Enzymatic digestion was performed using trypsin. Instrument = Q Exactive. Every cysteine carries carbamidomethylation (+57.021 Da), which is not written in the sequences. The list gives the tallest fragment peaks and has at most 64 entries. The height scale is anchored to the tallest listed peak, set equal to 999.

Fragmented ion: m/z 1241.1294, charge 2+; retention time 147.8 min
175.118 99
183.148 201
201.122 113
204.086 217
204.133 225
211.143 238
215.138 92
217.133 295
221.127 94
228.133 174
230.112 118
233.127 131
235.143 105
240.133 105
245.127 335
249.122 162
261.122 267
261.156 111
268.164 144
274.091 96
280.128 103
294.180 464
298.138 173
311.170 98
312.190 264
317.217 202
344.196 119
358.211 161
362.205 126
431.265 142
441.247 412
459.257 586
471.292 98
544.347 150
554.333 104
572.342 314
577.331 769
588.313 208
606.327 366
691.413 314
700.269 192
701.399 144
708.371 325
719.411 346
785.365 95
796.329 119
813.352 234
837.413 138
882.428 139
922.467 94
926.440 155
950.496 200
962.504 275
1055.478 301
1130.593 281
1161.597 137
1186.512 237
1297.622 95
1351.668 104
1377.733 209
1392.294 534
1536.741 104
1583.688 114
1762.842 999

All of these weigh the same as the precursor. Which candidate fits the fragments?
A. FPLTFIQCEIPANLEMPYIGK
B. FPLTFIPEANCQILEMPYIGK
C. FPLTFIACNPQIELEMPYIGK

B - FPLTFIPEANCQILEMPYIGK. Ion types: b and y; matched: 12 for A, 15 for B and 13 for C.

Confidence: 99%
Fragment annotation: 183.148 -> int PL-CO | 204.133 -> y2 | 211.143 -> int PL | 215.138 -> int LT | 217.133 -> a2 | 221.127 -> int TF-CO | 233.127 -> int PY-CO | 245.127 -> b2 | 249.122 -> int TF | 261.122 -> int PY | 261.156 -> int FI | 280.128 -> int PEA-H2O | 294.180 -> int PLT-H2O | 298.138 -> int PEA | 312.190 -> int PLT | 317.217 -> y3 | 344.196 -> int LTF-H2O | 358.211 -> b3 | 362.205 -> int LTF | 431.265 -> a4 | 441.247 -> b4-H2O | 459.257 -> b4 | 572.342 -> int PLTFI | 577.331 -> y5 | 588.313 -> b5-H2O | 606.327 -> b5 | 691.413 -> a6 | 700.269 -> int PEANCQ | 701.399 -> b6-H2O | 708.371 -> y6 | 719.411 -> b6 | 837.413 -> y7 | 950.496 -> y8 | 1130.593 -> b10 | 1351.668 -> y11 | 1536.741 -> y13 | 1762.842 -> y15